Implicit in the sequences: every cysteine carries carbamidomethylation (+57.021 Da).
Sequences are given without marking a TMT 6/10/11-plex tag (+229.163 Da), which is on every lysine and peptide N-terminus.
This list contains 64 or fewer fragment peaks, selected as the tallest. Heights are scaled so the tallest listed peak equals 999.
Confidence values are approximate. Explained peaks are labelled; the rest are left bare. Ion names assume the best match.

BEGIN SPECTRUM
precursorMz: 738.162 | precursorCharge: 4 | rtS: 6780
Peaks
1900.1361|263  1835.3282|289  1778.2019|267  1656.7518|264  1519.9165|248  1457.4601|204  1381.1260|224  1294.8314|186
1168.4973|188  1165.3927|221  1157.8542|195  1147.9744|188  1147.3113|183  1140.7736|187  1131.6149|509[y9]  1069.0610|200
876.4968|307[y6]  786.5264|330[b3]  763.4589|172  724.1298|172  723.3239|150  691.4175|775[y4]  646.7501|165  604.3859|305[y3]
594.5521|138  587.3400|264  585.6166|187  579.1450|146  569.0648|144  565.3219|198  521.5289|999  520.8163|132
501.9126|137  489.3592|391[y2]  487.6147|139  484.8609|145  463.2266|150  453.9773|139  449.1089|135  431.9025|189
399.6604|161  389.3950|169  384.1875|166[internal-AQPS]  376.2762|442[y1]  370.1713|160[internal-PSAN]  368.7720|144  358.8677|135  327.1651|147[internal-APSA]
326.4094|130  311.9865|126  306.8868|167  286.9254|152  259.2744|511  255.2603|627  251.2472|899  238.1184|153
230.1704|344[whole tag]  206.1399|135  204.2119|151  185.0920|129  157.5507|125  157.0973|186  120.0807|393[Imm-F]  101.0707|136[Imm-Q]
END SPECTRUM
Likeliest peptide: KAQPSSQSTIFGGAPSANASDLK
Probability: 90%
Calculated monoisotopic mass: 2948.6176 Da | Matched intensity: 28% | Bonds covered: 7 of 22 | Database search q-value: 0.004 | Source protein: Microtubule-associated protein Jupiter (MGAL_10B036561, A0A8B6CE16) | Residues: 434-456 | Observed mass: 2948.619 Da | Order taken from the database: K1-Q3, P4-A14, P15-A17, N18-A19

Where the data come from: The sample comes from Mytilus galloprovincialis. The sample: run type: fraction series; material: gills; mixed conditions: control, solvent control (acetone) and TDCPP 10 µg/L at 7 and 28 days; extract: high pH reversed-phase peptide fraction; fraction: fraction 7. Protease for the digest: trypsin. The mass spectrometer was LTQ Orbitrap Elite.